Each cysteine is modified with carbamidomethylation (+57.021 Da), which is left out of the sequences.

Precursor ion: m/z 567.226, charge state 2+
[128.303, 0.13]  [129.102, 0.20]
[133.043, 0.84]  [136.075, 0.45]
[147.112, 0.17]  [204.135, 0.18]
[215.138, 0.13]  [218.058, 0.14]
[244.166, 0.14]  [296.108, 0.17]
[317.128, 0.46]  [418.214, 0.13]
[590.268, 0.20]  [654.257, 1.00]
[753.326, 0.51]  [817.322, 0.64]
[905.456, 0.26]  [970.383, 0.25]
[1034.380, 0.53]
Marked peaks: a_2 (129.10), Imm-C(cam) (133.04), Imm-Y (136.08), y_1 (147.11), y_2 (204.14), internal-GC (218.06), b_3 (317.13), y_4-CH4SO (418.21), y_6 (654.26), y_7-CH4SO (753.33), y_7 (817.32), y_9 (1034.38)
Rank 1: VGCYGDM(+15.99)MGK (prob. 55%); else VGCYGDMM(+15.99)GK (prob. 40%)
The fragments leave the site open.
Protein: Versican core protein (VCAN, A0A8P0NAS1); Residues: 216-225; Species: Canis lupus; Measured neutral mass: 1132.437 Da

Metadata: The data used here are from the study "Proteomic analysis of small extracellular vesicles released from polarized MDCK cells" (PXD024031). In terms of species, the sample is from Canis lupus familiaris. The sample: strain: MDCK; material: small extracellular vesicles (100,000 g pellet) from conditioned medium; medium: culture medium without fetal bovine serum. Protease used: trypsin. Instrument = Q Exactive.